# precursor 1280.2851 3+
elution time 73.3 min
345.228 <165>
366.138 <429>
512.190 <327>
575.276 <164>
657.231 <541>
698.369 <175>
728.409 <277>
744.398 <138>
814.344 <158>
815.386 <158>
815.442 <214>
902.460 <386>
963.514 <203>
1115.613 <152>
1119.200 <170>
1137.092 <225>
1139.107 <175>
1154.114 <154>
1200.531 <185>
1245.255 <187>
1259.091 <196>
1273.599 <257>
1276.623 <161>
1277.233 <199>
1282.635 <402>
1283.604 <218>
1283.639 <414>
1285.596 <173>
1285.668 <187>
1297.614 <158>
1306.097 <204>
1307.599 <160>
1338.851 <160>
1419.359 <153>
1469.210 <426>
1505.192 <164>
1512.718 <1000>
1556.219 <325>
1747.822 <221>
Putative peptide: TSEDAAADYVQGVHNLSQYADYLVINVSSPNTAGLR
How sure: 0.60
Also possible: nothing close
Measured neutral mass: 3837.833 Da
Fragment assignments: 1512.718 b(28)++, 1469.210 b(27)++, 902.460 y(9), 1556.219 b(29)++, 728.409 y(7), 1747.822 b(33)++, 815.442 y(8), 1306.097 b(24)++, 345.228 y(3), 1307.599 b(13)

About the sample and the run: Sample source (organism): Arabidopsis thaliana. The digesting enzyme was trypsin. Mass spectrometer used: maXis.